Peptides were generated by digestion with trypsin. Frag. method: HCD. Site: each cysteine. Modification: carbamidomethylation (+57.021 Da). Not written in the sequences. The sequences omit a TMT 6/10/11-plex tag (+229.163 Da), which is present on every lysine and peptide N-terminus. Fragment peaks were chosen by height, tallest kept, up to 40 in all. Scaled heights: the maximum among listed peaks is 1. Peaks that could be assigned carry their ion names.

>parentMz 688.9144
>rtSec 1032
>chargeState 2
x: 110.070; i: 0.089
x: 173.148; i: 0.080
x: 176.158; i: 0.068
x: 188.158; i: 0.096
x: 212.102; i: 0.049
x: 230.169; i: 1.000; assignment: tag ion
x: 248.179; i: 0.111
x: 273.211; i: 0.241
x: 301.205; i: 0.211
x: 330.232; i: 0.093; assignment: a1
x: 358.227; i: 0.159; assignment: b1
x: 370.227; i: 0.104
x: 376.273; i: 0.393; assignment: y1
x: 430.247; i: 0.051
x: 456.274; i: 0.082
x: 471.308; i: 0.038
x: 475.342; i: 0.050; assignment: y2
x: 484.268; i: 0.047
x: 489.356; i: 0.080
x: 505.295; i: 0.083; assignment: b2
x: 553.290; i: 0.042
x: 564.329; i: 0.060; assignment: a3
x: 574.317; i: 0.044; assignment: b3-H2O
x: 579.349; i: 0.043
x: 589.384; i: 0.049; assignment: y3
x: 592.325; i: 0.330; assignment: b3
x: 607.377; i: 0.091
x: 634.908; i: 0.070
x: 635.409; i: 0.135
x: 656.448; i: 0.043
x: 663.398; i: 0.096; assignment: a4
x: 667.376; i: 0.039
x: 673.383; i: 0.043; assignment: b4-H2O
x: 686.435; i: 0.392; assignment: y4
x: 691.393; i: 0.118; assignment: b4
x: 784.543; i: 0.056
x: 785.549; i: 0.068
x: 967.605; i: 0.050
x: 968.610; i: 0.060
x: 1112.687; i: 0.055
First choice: QFSVPNVK (99%)
Elemental formula: C58[13C]8H107N13[15N]2O16; Precursor mass error: -6.3 ppm; Share of listed intensity explained: 58%; Backbone bonds with an ion: 7 of 7; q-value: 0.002